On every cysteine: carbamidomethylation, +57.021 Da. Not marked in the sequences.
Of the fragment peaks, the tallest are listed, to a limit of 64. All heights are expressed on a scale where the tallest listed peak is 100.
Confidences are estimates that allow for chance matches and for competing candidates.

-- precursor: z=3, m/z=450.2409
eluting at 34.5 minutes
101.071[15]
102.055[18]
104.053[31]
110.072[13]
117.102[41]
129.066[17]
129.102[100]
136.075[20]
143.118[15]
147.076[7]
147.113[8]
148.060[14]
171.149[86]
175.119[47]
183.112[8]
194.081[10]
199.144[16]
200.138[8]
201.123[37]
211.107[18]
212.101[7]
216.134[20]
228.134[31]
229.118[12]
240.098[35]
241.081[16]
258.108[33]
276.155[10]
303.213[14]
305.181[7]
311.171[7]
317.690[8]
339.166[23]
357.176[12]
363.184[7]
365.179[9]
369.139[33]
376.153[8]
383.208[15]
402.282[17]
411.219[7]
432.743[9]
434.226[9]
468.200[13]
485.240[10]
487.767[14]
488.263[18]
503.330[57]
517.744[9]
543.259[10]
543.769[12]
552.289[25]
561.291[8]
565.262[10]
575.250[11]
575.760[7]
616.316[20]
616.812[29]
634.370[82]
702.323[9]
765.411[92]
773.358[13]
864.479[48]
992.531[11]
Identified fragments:
ion	m/z
y1 +R	175.12
y2 +K	303.21
y3 +V	402.28
y4 +T	503.33
y5 +M	634.37
y5 2+	317.69
y6 +M	765.41
y6 2+	383.21
y7 +V	864.48
y7 2+	432.74
y8 +Q	992.53
y9 2+ +E	561.29
b2 +VQ	228.13
b3 +E	357.18
b4 +Q	485.24
y8-H2O 2+	487.77
y8-NH3 2+	488.26
y9-H2O 2+	552.29
y10-H2O 2+	616.32
y10-NH3 2+	616.81
b2-NH3	211.11
b3-H2O	339.17
a2	200.14
int. TV-H2O	183.11
int. TV	201.12
int. QE-H2O	240.10
int. QE	258.11
immonium Q	101.07
immonium E	102.06
immonium M	104.05
Potential peptides:
- VQEQVMMTVKR: almost certain
Formula: C56H101N17O17S2; Error: +0.4 ppm; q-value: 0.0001; Taxon: Homo sapiens; Order taken from the database: V1-Q2
Probably co-isolated: VVDLM(+15.99)AHMASKE, charge 3, m/z 449.55; its peaks: y1 148.06, b2 199.14, y2 276.16, y3 363.18, y4 434.23, y5 565.26, y6 702.32, y7 773.36

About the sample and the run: In terms of species, the sample is from Homo sapiens. Conditions of this sample: material: healthy skin; clinical group: healthy volunteer. Protein digestion was performed with trypsin. Acquisition: HCD on Q Exactive.